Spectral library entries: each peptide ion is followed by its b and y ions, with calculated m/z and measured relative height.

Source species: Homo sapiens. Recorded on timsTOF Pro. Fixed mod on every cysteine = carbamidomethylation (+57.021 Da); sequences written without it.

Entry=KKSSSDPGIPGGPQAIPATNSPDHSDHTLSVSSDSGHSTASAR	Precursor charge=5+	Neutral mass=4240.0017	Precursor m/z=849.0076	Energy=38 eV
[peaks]
437.212 33 [y9++]
668.846 100 [b14++]
704.365 57 [b15++]
731.350 52 [y15++]
760.907 34 [b16++]
786.385 24 [y8]
787.394 46 [b8]
873.417 26 [y9]
900.479 25 [b9]
1208.627 4 [b13]
1348.609 22 [y14]
END

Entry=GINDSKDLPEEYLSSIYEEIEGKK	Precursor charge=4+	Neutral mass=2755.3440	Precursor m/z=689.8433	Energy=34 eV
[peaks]
498.256 98 [y8++]
554.798 20 [y9++]
574.356 100 [y5]
599.783 70 [b11++]
641.830 89 [y11++]
681.315 40 [b12++]
698.372 66 [y12++]
703.398 24 [y6]
730.337 80 [b7]
832.441 58 [y7]
843.421 38 [b8]
844.425 61 [y14++]
908.946 84 [y15++]
940.473 83 [b9]
957.473 56 [y16++]
995.504 55 [y8]
1071.528 100 [y18++]
1135.576 68 [y19++]
1195.620 41 [y10]
1198.559 36 [b11]
1282.652 18 [y11]
END

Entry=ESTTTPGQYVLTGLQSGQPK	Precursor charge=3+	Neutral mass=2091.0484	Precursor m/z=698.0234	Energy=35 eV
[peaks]
516.278 100 [y5]
644.336 65 [y6]
786.923 37 [y15++]
802.358 96 [b8]
814.442 30 [y8]
915.489 35 [y9]
965.421 20 [b9]
1028.573 38 [y10]
1064.490 51 [b10]
1127.642 54 [y11]
1177.574 6 [b11]
1572.838 17 [y15]
END

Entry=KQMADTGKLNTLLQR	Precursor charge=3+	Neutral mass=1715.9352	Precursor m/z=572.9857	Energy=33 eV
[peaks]
303.178 47 [y2]
416.262 27 [y3]
459.238 37 [b4]
521.822 69 [y9++]
572.346 68 [y10++]
629.859 74 [y11++]
630.393 95 [y5]
665.378 79 [y12++]
675.313 45 [b6]
730.898 47 [y13++]
732.334 50 [b7]
744.436 51 [y6]
794.927 100 [y14++]
857.520 64 [y7]
860.429 42 [b8]
973.514 39 [b9]
985.615 44 [y8]
1042.637 62 [y9]
1258.711 37 [y11]
END

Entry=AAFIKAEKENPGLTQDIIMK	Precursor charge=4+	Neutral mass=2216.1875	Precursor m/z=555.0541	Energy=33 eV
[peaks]
278.153 98 [y2]
290.150 73 [b3]
391.237 33 [y3]
403.234 47 [b4]
600.325 100 [b11++]
619.348 90 [y5]
628.835 80 [b12++]
747.407 52 [y6]
961.539 36 [y8]
988.546 48 [b9]
END

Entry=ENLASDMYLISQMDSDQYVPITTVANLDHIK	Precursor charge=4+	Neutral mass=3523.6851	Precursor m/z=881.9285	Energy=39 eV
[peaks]
313.187 85 [y5++]
428.214 68 [b4]
630.273 100 [b6]
661.377 61 [y12++]
710.912 85 [y13++]
761.313 46 [b7]
810.447 17 [y7]
924.377 64 [b8]
1010.563 19 [y9]
1015.015 10 [y18++]
1037.461 17 [b9]
1080.536 73 [y19++]
1111.611 78 [y10]
1144.565 30 [y20++]
1188.081 49 [y21++]
1321.747 39 [y12]
END

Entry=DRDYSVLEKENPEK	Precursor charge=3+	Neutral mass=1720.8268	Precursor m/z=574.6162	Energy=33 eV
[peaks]
373.208 98 [y3]
616.294 39 [y5]
637.258 39 [b5]
668.343 54 [y11++]
675.320 100 [b11++]
736.326 39 [b6]
849.410 24 [b7]
873.431 43 [y7]
978.453 48 [b8]
986.515 49 [y8]
END